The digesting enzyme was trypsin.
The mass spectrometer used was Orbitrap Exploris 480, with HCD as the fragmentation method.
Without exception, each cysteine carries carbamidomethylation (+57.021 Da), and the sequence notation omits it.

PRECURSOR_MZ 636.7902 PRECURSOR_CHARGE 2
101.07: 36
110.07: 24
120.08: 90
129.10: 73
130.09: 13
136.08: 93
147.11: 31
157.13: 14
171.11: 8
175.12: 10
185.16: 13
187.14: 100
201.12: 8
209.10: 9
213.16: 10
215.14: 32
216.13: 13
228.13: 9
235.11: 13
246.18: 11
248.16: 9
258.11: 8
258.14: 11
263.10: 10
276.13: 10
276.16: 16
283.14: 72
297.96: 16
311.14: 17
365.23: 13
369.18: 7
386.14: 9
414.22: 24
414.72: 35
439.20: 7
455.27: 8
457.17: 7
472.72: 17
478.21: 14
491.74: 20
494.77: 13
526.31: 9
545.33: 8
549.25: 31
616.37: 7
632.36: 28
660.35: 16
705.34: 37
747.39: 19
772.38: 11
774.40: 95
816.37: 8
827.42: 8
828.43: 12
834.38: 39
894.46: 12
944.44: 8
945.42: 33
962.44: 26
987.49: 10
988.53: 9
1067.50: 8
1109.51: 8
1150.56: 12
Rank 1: YFQEGVASDEK
Match probability: 99%
Modified residues: none
Chemical formula: C56H81N13O21
Precursor mass error: -0.9 ppm
Explained intensity: 51%
Bond coverage: 8 of 10
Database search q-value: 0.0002
Source protein: Inosine-5'-monophosphate dehydrogenase (guaB, A0A2A2UNS0)
Species: Streptomyces albidoflavus
Residues the ladder does not order: G5-V6, S8-D9
Fragment matches:
  147.11 y(1)
  276.16 y(2)
  478.21 y(4)
  549.25 y(5)
  705.34 y(7)
  834.38 y(8)
  962.44 y(9)
  1109.51 y(10)
  311.14 b(2)
  439.20 b(3)
  129.10 y(1)-H2O
  130.09 y(1)-NH3
  258.14 y(2)-H2O
  816.37 y(8)-H2O
  944.44 y(9)-H2O
  945.42 y(9)-NH3
  472.72 y(9)-H2O++
  283.14 a(2)
  171.11 int. VA
  228.13 int. GVA
  258.11 int. QE
  276.13 int. FQ
  101.07 Imm-Q
  120.08 Imm-F
  136.08 Imm-Y